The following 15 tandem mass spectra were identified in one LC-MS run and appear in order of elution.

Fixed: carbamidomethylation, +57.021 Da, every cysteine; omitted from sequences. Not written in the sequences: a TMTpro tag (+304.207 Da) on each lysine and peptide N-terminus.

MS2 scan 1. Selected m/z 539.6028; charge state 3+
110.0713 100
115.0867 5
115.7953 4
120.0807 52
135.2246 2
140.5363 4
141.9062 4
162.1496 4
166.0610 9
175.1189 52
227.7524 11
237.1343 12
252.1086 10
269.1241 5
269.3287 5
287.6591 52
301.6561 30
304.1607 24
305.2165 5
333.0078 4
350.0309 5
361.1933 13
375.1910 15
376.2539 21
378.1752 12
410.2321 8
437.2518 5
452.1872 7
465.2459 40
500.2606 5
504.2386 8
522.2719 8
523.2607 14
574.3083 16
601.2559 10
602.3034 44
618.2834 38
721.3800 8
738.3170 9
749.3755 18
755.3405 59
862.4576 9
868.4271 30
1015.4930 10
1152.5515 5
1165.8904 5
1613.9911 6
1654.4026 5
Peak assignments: 175.1189 = y1 +R, 304.1607 = y2 +E, 504.2386 = y4 +AE, 618.2834 = y5 +N, 755.3405 = y6 +H, 378.1752 = y6^2+, 868.4271 = y7 +I, 1015.4930 = y8 +F, 1152.5515 = y9 +H, 465.2459 = b1 +C, 602.3034 = b2 +H, 301.6561 = b2^2+, 749.3755 = b3 +F, 375.1910 = b3^2+, 862.4576 = b4 +I, 500.2606 = b5^2+ +H, 601.2559 = y5-17, 738.3170 = y6-17, 437.2518 = a1, 574.3083 = a2, 721.3800 = a3, 252.1086 = HN internal, 452.1872 = HNAE internal, 110.0713 = imm. H, 120.0807 = imm. F, 305.2165 = cleaved tag
Possible identities: {"CHFIHNAEER": "high, 99%"}
Modifications: only the fixed ones; Backbone bonds with an ion: 8 of 9

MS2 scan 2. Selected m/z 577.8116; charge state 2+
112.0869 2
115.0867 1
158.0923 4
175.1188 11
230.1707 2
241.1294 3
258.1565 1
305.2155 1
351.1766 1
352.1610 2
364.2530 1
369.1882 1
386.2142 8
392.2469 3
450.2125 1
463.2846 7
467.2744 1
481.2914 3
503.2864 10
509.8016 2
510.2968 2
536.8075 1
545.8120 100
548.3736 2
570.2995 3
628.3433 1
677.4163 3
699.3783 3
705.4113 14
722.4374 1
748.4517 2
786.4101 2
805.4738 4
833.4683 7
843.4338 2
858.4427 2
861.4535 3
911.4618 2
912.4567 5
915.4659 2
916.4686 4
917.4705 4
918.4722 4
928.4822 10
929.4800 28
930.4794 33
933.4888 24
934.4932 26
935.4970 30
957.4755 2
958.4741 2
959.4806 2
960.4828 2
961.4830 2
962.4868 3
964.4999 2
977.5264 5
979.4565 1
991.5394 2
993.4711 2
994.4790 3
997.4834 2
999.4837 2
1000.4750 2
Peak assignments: 175.1188 = y1 +R, 450.2125 = y3 +QM[Oxidation], 392.2469 = b1 +S, 463.2846 = b2 +A, 705.4113 = b4 +LE, 833.4683 = b5 +Q, 158.0923 = y1-17, 258.1565 = y2-64, 386.2142 = y3-64, 628.3433 = y5-64, 699.3783 = y6-64, 962.4868 = b6-18, 364.2530 = a1, 548.3736 = a3, 677.4163 = a4, 805.4738 = a5, 545.8120 = p-64^2+, 112.0869 = imm. R-17, 305.2155 = cleaved tag
Possible identities: {"SALEQM[Oxidation]R": "fairly high, 90%"}
Modifications: oxidation on M6; Backbone bonds with an ion: 5 of 6

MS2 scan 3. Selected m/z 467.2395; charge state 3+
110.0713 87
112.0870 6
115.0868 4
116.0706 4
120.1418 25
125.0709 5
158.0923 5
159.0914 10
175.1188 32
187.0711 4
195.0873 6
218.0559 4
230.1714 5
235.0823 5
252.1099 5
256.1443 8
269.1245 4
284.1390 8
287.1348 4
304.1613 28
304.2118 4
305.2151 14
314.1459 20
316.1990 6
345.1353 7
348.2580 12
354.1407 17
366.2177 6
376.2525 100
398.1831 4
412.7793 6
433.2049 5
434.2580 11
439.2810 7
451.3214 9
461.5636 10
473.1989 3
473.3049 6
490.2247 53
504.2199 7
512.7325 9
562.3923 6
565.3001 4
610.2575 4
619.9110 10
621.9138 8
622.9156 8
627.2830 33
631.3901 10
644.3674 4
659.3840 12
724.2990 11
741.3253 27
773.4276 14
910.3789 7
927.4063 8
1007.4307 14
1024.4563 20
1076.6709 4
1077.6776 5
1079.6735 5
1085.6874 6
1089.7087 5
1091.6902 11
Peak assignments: 175.1188 = y1 +R, 304.1613 = y2 +E, 433.2049 = y3 +E, 490.2247 = y4 +G, 627.2830 = y5 +H, 314.1459 = y5^2+, 741.3253 = y6 +N, 927.4063 = y7 +W, 1024.4563 = y8 +P, 512.7325 = y8^2+, 376.2525 = b1 +A, 473.3049 = b2 +P, 659.3840 = b3 +W, 773.4276 = b4 +N, 158.0923 = y1-17, 287.1348 = y2-17, 473.1989 = y4-17, 610.2575 = y5-17, 724.2990 = y6-17, 910.3789 = y7-17, 1007.4307 = y8-17, 504.2199 = y8-17^2+, 348.2580 = a1, 631.3901 = a3, 461.5636 = p-17^3+, 187.0711 = GE internal, 195.0873 = HG internal, 252.1099 = NH internal, 256.1443 = PW-28 internal, 284.1390 = PW internal, 398.1831 = PWN internal, 110.0713 = imm. H, 112.0870 = imm. R-17, 159.0914 = imm. W, 305.2151 = cleaved tag
Possible identities: {"APWNHGEER": "high, 99%"}
Modifications: only the fixed ones; Backbone bonds with an ion: 8 of 8

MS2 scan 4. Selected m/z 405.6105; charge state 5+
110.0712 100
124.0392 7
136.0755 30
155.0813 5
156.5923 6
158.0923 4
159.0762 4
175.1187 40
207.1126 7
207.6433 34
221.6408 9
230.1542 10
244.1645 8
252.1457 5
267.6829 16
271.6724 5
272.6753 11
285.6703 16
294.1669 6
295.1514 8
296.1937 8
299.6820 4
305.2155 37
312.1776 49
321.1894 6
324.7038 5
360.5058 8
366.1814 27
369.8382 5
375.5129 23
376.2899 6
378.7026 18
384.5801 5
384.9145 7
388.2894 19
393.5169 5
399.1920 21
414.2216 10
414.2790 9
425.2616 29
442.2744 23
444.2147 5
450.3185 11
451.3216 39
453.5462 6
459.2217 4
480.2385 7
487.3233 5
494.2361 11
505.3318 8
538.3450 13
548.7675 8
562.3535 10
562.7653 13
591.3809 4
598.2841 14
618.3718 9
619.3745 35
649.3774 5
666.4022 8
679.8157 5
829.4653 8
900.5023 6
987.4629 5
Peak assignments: 175.1187 = y1 +R, 312.1776 = y2 +H, 156.5923 = y2^2+, 425.2616 = y3 +I, 538.3450 = y4 +I, 666.4022 = y5 +Q, 829.4653 = y6 +Y, 900.5023 = y7 +A, 442.2744 = b1 +H, 221.6408 = b1^2+, 285.6703 = b2^2+ +Q, 321.1894 = b3^2+ +A, 378.7026 = b4^2+ +D, 414.2216 = b5^2+ +A, 987.4629 = b6 +C, 494.2361 = b6^2+, 562.7653 = b7^2+ +H, 375.5129 = b7^3+, 598.2841 = b8^2+ +A, 399.1920 = b8^3+, 679.8157 = b9^2+ +Y, 453.5462 = b9^3+, 158.0923 = y1-17, 294.1669 = y2-18, 295.1514 = y2-17, 649.3774 = y5-17, 414.2790 = a1, 110.0712 = imm. H, 136.0755 = imm. Y, 305.2155 = cleaved tag
Possible identities: {"HQADACHAYQIIHR": "high, 99%"}
Modifications: only the fixed ones; Backbone bonds with an ion: 13 of 13

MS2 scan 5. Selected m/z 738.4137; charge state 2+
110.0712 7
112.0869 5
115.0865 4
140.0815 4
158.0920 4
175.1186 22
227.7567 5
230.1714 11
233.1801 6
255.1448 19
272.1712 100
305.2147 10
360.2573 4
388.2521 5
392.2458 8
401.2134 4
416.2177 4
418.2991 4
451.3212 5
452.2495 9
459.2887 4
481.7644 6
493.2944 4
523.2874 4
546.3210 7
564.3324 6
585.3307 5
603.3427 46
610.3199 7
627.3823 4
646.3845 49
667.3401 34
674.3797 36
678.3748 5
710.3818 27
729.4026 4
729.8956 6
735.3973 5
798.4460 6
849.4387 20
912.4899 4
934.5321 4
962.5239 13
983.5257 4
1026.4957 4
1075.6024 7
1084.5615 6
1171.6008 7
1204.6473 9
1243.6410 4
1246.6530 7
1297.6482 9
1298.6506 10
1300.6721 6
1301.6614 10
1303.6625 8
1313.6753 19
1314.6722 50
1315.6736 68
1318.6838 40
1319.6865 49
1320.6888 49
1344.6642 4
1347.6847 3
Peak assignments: 175.1186 = y1 +R, 272.1712 = y2 +P, 401.2134 = y3 +E, 627.3823 = y5 +LL, 798.4460 = y7 +GN, 912.4899 = y8 +N, 983.5257 = y9 +A, 392.2458 = b1 +S, 493.2944 = b2 +T, 564.3324 = b3 +A, 678.3748 = b4 +N, 735.3973 = b5 +G, 849.4387 = b6 +N, 962.5239 = b7 +L, 1075.6024 = b8 +L, 1204.6473 = b9 +E, 158.0920 = y1-17, 255.1448 = y2-17, 546.3210 = b3-18, 934.5321 = a7, 729.4026 = p-18^2+, 729.8956 = p-17^2+, 112.0869 = imm. R-17, 305.2147 = cleaved tag
Possible identities: {"STANGNLLEPR": "high, 99%"}
Modifications: only the fixed ones; Backbone bonds with an ion: 10 of 10

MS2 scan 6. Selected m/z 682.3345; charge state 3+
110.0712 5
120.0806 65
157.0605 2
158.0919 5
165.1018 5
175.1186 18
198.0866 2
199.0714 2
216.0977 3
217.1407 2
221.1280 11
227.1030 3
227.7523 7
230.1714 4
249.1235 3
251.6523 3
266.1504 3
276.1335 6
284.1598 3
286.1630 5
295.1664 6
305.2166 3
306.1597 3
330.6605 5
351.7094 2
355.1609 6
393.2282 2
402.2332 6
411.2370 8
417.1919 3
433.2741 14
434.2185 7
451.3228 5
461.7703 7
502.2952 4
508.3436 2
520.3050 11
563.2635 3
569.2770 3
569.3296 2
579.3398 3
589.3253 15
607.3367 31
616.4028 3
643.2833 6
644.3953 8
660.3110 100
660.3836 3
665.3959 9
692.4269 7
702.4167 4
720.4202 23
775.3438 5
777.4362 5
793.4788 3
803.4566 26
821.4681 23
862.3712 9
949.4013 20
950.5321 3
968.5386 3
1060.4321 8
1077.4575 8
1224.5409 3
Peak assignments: 175.1186 = y1 +R, 306.1597 = y2 +M, 434.2185 = y3 +Q, 563.2635 = y4 +E, 660.3110 = y5 +P, 330.6605 = y5^2+, 775.3438 = y6 +D, 862.3712 = y7 +S, 949.4013 = y8 +S, 1077.4575 = y9 +Q, 1224.5409 = y10 +F, 433.2741 = b1 +Q, 520.3050 = b2 +S, 607.3367 = b3 +S, 720.4202 = b4 +L, 821.4681 = b5 +T, 968.5386 = b6 +F, 158.0919 = y1-17, 417.1919 = y3-17, 643.2833 = y5-17, 1060.4321 = y9-17, 502.2952 = b2-18, 589.3253 = b3-18, 702.4167 = b4-18, 803.4566 = b5-18, 950.5321 = b6-18, 579.3398 = a3, 692.4269 = a4, 793.4788 = a5, 198.0866 = QS-18 internal, 216.0977 = QS internal, 221.1280 = TF-28 internal, 227.1030 = PE internal, 249.1235 = TF internal, 276.1335 = FQ internal, 355.1609 = PEQ internal, 120.0806 = imm. F, 305.2166 = cleaved tag
Possible identities: {"QSSLTFQSSDPEQMR": "high, 99%"}
Modifications: only the fixed ones; Backbone bonds with an ion: 14 of 14

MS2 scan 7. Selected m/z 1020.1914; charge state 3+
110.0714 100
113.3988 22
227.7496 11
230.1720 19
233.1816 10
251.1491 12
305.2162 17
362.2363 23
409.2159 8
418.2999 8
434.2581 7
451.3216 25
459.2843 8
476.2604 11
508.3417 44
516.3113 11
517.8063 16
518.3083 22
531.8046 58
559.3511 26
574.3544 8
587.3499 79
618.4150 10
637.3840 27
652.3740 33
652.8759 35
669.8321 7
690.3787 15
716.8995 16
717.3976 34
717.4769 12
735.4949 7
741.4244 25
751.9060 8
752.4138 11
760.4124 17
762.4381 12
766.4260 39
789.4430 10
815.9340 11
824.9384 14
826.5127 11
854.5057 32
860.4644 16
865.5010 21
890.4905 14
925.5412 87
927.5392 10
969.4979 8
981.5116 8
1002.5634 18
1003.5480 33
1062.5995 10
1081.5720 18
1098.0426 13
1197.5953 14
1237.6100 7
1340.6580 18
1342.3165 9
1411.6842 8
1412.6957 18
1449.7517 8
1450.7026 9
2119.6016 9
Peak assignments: 451.3216 = y1 +K, 508.3417 = y2 +G, 637.3840 = y3 +E, 766.4260 = y4 +E, 865.5010 = y5 +V, 1081.5720 = y7 +TD, 1340.6580 = y10 +GSD, 1411.6842 = y11 +A, 362.2363 = b1 +G, 459.2843 = b2 +P, 516.3113 = b3 +G, 587.3499 = b4 +A, 741.4244 = b6 +PG, 854.5057 = b7 +L, 925.5412 = b8 +A, 1062.5995 = b9 +H, 531.8046 = b9^2+, 652.3740 = b11^2+ +LQ, 716.8995 = b12^2+ +E, 760.4124 = b13^2+ +S, 751.9060 = b13-17^2+, 815.9340 = b14-17^2+, 559.3511 = a4, 826.5127 = a7, 251.1491 = HL internal, 476.2604 = PGLAH internal, 110.0714 = imm. H, 305.2162 = cleaved tag, 652.8759 = b11^2+ isotope, 752.4138 = b13-17^2+ isotope
Possible identities: {"GPGAPGLAHLQESQAGSDTDVEEGK": "high, 99%"}
Modifications: only the fixed ones; Backbone bonds with an ion: 19 of 24

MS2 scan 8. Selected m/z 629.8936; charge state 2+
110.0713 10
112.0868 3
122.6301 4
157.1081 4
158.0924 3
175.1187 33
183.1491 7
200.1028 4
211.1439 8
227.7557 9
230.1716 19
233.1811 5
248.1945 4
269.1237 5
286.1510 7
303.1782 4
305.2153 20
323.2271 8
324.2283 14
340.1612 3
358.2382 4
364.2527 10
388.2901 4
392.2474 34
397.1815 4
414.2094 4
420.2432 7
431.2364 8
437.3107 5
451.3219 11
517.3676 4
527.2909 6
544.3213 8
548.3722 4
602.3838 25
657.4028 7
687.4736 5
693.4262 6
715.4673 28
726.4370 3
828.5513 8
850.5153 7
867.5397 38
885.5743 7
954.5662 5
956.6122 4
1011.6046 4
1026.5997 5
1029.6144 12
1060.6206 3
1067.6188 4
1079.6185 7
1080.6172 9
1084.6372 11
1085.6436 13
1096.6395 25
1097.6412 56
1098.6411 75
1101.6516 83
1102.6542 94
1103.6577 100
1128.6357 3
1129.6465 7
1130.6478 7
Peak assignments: 175.1187 = y1 +R, 303.1782 = y2 +Q, 431.2364 = y4 +GA, 544.3213 = y5 +L, 657.4028 = y6 +L, 867.5397 = y8 +PL, 392.2474 = b1 +S, 602.3838 = b3 +PL, 715.4673 = b4 +L, 828.5513 = b5 +L, 885.5743 = b6 +G, 956.6122 = b7 +A, 157.1081 = y1-18, 158.0924 = y1-17, 286.1510 = y2-17, 414.2094 = y4-17, 527.2909 = y5-17, 850.5153 = y8-17, 364.2527 = a1, 687.4736 = a4, 324.2283 = PLL internal, 437.3107 = PLLL internal, 112.0868 = imm. R-17, 305.2153 = cleaved tag
Possible identities: {"SPLLLGAQR": "high, 99%"}
Modifications: only the fixed ones; Backbone bonds with an ion: 7 of 8

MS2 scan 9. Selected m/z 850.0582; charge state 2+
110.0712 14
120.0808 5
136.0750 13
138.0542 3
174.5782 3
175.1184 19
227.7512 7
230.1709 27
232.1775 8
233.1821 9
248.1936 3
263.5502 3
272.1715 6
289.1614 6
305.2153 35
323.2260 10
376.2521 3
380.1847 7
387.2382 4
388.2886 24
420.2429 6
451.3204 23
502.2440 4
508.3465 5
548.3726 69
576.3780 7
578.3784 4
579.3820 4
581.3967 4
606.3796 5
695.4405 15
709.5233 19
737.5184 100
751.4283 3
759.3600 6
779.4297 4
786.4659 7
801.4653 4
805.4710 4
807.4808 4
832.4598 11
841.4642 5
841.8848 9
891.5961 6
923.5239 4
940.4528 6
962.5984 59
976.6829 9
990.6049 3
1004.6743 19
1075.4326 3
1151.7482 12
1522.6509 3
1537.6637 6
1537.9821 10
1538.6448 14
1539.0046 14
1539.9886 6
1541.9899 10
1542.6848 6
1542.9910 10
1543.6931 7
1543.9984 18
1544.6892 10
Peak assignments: 451.3204 = y1 +K, 548.3726 = y2 +P, 695.4405 = y3 +F, 962.5984 = y6 +PGI, 737.5184 = b1 +K, 891.5961 = b3 +PG, 1004.6743 = b4 +I, 1151.7482 = b5 +F, 576.3780 = b5^2+, 709.5233 = a1, 976.6829 = a4, 120.0808 = imm. F, 305.2153 = cleaved tag
Possible identities: {"KPGIFPK": "fairly high, 90%"}
Modifications: only the fixed ones; Backbone bonds with an ion: 5 of 6

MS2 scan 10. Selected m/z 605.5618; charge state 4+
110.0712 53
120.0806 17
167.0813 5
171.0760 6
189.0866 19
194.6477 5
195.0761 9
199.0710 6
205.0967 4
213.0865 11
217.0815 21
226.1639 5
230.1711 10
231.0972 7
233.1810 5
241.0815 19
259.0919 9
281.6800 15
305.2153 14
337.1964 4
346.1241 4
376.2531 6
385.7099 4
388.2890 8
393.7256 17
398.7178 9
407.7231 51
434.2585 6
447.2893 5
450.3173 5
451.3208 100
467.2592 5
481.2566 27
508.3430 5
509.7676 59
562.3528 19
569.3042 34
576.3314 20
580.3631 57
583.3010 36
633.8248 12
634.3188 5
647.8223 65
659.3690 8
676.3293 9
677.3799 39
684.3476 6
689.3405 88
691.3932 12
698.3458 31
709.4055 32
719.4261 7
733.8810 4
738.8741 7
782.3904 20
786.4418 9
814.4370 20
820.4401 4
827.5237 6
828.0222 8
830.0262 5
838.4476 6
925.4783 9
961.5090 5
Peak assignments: 451.3208 = y1 +K, 226.1639 = y1^2+, 580.3631 = y2 +E, 709.4055 = y3 +E, 838.4476 = y4 +E, 925.4783 = y5 +S, 376.2531 = b1 +A, 447.2893 = b2 +A, 576.3314 = b3 +E, 677.3799 = b4 +T, 814.4370 = b5 +H, 407.7231 = b5^2+, 961.5090 = b6 +F, 481.2566 = b6^2+, 509.7676 = b7^2+ +G, 583.3010 = b8^2+ +F, 647.8223 = b9^2+ +E, 698.3458 = b10^2+ +T, 562.3528 = y2-18, 281.6800 = y2-18^2+, 691.3932 = y3-18, 820.4401 = y4-18, 659.3690 = b4-18, 398.7178 = b5-18^2+, 689.3405 = b10-18^2+, 738.8741 = b11-18^2+, 782.3904 = b12-18^2+, 786.4418 = a5, 189.0866 = SE-28 internal, 199.0710 = SE-18 internal, 205.0967 = FG internal, 213.0865 = ET-18 internal, 217.0815 = SE internal, 231.0972 = ET internal, 241.0815 = EE-18 internal, 259.0919 = EE internal, 346.1241 = SEE internal, 110.0712 = imm. H, 120.0806 = imm. F, 305.2153 = cleaved tag
Possible identities: {"AAETHFGFETVSEEEK": "high, 99%"}
Modifications: only the fixed ones; Backbone bonds with an ion: 15 of 15

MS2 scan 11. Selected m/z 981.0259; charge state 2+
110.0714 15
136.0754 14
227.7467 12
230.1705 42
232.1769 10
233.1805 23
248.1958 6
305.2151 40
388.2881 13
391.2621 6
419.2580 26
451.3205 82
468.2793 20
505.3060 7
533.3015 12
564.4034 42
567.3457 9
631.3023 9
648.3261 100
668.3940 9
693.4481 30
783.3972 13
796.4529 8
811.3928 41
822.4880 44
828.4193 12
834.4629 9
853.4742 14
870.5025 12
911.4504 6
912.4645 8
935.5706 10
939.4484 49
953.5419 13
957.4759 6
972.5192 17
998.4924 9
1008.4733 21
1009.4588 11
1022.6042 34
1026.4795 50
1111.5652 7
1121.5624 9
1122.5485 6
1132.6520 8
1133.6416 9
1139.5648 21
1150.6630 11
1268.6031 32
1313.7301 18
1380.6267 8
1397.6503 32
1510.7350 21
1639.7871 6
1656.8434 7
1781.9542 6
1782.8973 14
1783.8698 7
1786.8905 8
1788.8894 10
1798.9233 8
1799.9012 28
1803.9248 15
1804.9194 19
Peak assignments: 451.3205 = y1 +K, 564.4034 = y2 +L, 693.4481 = y3 +E, 822.4880 = y4 +E, 935.5706 = y5 +I, 1022.6042 = y6 +S, 1150.6630 = y7 +Q, 1313.7301 = y8 +Y, 419.2580 = b1 +N, 533.3015 = b2 +N, 648.3261 = b3 +D, 811.3928 = b4 +Y, 939.4484 = b5 +Q, 1026.4795 = b6 +S, 1139.5648 = b7 +I, 1268.6031 = b8 +E, 1397.6503 = b9 +E, 1510.7350 = b10 +L, 1132.6520 = y7-18, 1133.6416 = y7-17, 631.3023 = b3-17, 1008.4733 = b6-18, 1009.4588 = b6-17, 1121.5624 = b7-18, 1122.5485 = b7-17, 1380.6267 = b9-17, 391.2621 = a1, 505.3060 = a2, 783.3972 = a4, 911.4504 = a5, 998.4924 = a6, 1111.5652 = a7, 972.5192 = p-17^2+, 136.0754 = imm. Y, 305.2151 = cleaved tag
Possible identities: {"NNDYQSIEELK": "high, 99%"}
Modifications: only the fixed ones; Backbone bonds with an ion: 10 of 10

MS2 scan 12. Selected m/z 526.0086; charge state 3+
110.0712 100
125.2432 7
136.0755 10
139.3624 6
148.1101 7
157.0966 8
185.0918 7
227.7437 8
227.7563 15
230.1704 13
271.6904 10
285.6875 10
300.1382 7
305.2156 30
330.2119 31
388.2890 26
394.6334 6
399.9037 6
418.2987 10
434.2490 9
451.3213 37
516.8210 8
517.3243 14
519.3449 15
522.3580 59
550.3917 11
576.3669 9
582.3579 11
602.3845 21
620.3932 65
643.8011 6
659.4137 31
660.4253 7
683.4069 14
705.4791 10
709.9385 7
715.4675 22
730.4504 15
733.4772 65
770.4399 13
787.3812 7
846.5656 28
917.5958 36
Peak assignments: 522.3580 = y2 +KA, 659.4137 = y3 +H, 330.2119 = y3^2+, 730.4504 = y4 +A, 418.2987 = b1 +L, 519.3449 = b2 +T, 620.3932 = b3 +T, 733.4772 = b4 +L, 846.5656 = b5 +L, 917.5958 = b6 +A, 602.3845 = b3-18, 715.4675 = b4-18, 705.4791 = a4, 110.0712 = imm. H, 305.2156 = cleaved tag
Possible identities: {"LTTLLAHKA": "high, 99%"}
Modifications: only the fixed ones; Backbone bonds with an ion: 7 of 8

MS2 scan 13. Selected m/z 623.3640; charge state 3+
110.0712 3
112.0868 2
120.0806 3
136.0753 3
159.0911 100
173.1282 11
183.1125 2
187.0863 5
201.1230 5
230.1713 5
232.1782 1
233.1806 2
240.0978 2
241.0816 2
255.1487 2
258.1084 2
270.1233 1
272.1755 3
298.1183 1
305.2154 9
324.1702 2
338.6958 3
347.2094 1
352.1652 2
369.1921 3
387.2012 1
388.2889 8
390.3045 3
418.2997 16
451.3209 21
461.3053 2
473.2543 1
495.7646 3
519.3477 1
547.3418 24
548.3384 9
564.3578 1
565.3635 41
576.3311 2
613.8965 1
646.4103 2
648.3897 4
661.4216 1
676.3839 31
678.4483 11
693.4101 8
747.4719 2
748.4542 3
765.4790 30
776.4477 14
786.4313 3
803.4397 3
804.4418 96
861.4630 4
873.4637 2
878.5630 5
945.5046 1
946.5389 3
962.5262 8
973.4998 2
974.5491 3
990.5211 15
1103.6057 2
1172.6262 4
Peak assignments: 451.3209 = y1 +K, 565.3635 = y2 +N, 678.4483 = y3 +L, 765.4790 = y4 +S, 878.5630 = y5 +L, 418.2997 = b1 +L, 547.3418 = b2 +E, 676.3839 = b3 +E, 804.4418 = b4 +Q, 990.5211 = b5 +W, 1103.6057 = b6 +L, 548.3384 = y2-17, 661.4216 = y3-17, 747.4719 = y4-18, 748.4542 = y4-17, 786.4313 = b4-18, 973.4998 = b5-17, 1172.6262 = b7-18, 390.3045 = a1, 519.3477 = a2, 648.3897 = a3, 776.4477 = a4, 962.5262 = a5, 173.1282 = LS-28 internal, 183.1125 = LS-18 internal, 201.1230 = LS internal, 240.0978 = EQ-18 internal, 258.1084 = EQ internal, 369.1921 = WLS-18 internal, 387.2012 = WLS internal, 159.0911 = imm. W, 305.2154 = cleaved tag
Possible identities: {"LEEQWLSLNK": "high, 99%"}
Modifications: only the fixed ones; Backbone bonds with an ion: 9 of 9

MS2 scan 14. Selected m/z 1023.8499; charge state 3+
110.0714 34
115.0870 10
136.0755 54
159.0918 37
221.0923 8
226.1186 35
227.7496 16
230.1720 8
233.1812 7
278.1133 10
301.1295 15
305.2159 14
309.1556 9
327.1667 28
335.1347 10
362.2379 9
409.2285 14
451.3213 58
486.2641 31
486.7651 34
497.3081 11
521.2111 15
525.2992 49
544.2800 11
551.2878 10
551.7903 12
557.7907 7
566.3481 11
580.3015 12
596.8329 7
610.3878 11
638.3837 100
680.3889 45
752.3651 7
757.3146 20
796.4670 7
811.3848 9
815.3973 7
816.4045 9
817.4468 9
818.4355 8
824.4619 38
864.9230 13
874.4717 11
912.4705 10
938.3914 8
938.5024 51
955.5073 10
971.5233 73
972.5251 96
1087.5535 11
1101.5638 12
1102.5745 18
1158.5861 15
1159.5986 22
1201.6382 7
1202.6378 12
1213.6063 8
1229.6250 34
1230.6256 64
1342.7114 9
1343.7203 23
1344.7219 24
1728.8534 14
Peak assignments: 451.3213 = y1 +K, 566.3481 = y2 +D, 680.3889 = y3 +N, 817.4468 = y4 +H, 409.2285 = y4^2+, 874.4717 = y5 +G, 971.5233 = y6 +P, 486.2641 = y6^2+, 362.2379 = b1 +G, 525.2992 = b2 +Y, 638.3837 = b3 +I, 824.4619 = b4 +W, 938.5024 = b5 +N, 1101.5638 = b6 +Y, 1158.5861 = b7 +G, 1229.6250 = b8 +A, 1342.7114 = b9 +I, 497.3081 = a2, 610.3878 = a3, 796.4670 = a4, 1201.6382 = a8, 221.0923 = YG internal, 226.1186 = PQ internal, 278.1133 = NY internal, 301.1295 = WN internal, 309.1556 = PQT-18 internal, 327.1667 = PQT internal, 335.1347 = NYG internal, 521.2111 = WNYG internal, 757.3146 = PQTWED internal, 110.0714 = imm. H, 136.0755 = imm. Y, 159.0918 = imm. W, 305.2159 = cleaved tag, 486.7651 = y6^2+ isotope
Possible identities: {"GYIWNYGAIPQTWEDPGHNDK": "high, 99%"}
Modifications: only the fixed ones; Backbone bonds with an ion: 15 of 20

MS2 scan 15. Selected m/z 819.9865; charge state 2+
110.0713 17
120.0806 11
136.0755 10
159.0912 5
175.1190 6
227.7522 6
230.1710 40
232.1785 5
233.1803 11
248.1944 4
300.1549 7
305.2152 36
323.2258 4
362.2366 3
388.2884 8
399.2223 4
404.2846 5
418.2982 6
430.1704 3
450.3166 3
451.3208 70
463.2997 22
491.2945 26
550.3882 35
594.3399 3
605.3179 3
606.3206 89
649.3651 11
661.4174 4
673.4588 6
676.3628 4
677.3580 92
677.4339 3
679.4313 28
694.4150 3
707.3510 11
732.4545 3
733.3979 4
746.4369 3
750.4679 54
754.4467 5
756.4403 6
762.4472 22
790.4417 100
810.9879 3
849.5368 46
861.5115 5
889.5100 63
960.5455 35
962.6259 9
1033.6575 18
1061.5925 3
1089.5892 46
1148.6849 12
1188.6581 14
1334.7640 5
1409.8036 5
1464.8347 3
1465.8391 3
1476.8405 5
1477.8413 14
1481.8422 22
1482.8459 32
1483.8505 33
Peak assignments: 451.3208 = y1 +K, 550.3882 = y2 +V, 679.4313 = y3 +E, 750.4679 = y4 +A, 849.5368 = y5 +V, 962.6259 = y6 +I, 1033.6575 = y7 +A, 1148.6849 = y8 +D, 491.2945 = b1 +W, 606.3206 = b2 +D, 677.3580 = b3 +A, 790.4417 = b4 +I, 889.5100 = b5 +V, 960.5455 = b6 +A, 1089.5892 = b7 +E, 1188.6581 = b8 +V, 661.4174 = y3-18, 732.4545 = y4-18, 463.2997 = a1, 649.3651 = a3, 762.4472 = a4, 861.5115 = a5, 1061.5925 = a7, 810.9879 = p-18^2+, 300.1549 = DAI internal, 399.2223 = DAIV internal, 159.0912 = imm. W, 305.2152 = cleaved tag
Possible identities: {"WDAIVAEVK": "high, 99%"}
Modifications: only the fixed ones; Backbone bonds with an ion: 8 of 8

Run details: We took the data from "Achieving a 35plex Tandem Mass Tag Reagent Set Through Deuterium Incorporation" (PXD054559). Species of origin: Homo sapiens. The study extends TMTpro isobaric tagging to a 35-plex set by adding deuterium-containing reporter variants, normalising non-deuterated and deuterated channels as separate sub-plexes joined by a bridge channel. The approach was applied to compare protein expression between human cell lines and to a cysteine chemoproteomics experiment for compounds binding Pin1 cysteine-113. Recorded for this sample: material: cells. Protease: trypsin. How were the ions fragmented? By HCD.